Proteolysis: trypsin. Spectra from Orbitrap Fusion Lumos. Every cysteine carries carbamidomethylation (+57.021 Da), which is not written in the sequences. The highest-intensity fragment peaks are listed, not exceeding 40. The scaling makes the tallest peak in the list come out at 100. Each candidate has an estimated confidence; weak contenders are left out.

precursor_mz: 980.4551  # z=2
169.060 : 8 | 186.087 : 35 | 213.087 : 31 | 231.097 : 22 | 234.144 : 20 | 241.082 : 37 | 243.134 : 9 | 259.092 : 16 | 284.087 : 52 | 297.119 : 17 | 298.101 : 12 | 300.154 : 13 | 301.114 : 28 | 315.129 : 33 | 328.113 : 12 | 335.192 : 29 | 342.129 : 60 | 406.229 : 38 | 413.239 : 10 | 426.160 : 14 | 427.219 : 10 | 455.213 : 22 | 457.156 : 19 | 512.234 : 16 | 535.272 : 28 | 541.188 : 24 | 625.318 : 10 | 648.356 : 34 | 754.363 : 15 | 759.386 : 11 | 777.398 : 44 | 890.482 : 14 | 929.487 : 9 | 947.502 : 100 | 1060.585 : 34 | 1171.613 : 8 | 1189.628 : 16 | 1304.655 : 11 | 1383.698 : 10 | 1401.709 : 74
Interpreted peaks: 234.144: y_2 +SK, 335.192: y_3 +T, 406.229: y_4 +A, 535.272: y_5 +E, 648.356: y_6 +L, 777.398: y_7 +E, 890.482: y_8 +I, 947.502: y_9 +G, 1060.585: y_10 +I, 1189.628: y_11 +E, 1304.655: y_12 +D, 1401.709: y_13 +P, 259.092: b_2 +EE, 759.386: y_7-H2O, 929.487: y_9-H2O, 1171.613: y_11-H2O, 1383.698: y_13-H2O, 241.082: b_2-H2O, 298.101: b_3-H2O, 426.160: b_4-H2O, 541.188: b_5-H2O, 231.097: a_2, 186.087: GQ internal, 213.087: DP internal, 243.134: EI internal, 297.119: EGQ-H2O internal, 300.154: EIG internal, 301.114: GQD internal, 315.129: EGQ internal, 328.113: DPD internal, 342.129: PDE internal, 413.239: EIGI internal, 455.213: PDEI internal, 457.156: DPDE internal, 512.234: PDEIG internal, 625.318: PDEIGI internal
Putative IDs:
  EEGQDPDEIGIELEATSK	99%
Mods: none | Elemental formula: C81H130N20O36 | Calculated mass: 1958.8957 Da | Mass error: -0.0 ppm | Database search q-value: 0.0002 | Observed mass: 1958.896 Da